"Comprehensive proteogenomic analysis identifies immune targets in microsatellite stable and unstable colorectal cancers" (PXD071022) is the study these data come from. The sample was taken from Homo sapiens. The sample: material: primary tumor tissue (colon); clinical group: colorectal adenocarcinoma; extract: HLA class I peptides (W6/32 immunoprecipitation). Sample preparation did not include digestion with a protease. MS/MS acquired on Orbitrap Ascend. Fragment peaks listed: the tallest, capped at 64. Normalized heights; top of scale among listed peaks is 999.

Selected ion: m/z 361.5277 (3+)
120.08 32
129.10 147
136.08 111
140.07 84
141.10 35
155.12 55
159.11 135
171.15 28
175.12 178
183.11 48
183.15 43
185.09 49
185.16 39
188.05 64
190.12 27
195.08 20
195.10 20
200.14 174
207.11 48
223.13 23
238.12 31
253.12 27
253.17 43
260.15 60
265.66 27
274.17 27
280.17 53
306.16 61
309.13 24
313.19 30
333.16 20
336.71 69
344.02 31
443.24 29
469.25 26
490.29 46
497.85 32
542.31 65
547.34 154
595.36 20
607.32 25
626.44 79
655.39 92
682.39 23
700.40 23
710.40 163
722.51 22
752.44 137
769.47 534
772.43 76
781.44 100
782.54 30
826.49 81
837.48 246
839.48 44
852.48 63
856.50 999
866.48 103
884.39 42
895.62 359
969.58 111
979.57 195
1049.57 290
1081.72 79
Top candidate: ETAAYKIMR
Confidence in the match: fairly high, 90%
Also possible: nothing close
Precursor error: +2.1 ppm | Explained intensity: 14% | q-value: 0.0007 | Protein: Dolichyl-diphosphooligosaccharide--protein glycosyltransferase subunit STT3B (STT3B, Q8TCJ2) | Protein positions: 642-650 | Species: Homo sapiens
Annotated peaks: 136.08 -> imm Y, 175.12 -> y1, 265.66 -> y4-NH3++, 274.17 -> y4++, 306.16 -> y2, 547.34 -> y4, 710.40 -> y5, 781.44 -> y6, 852.48 -> y7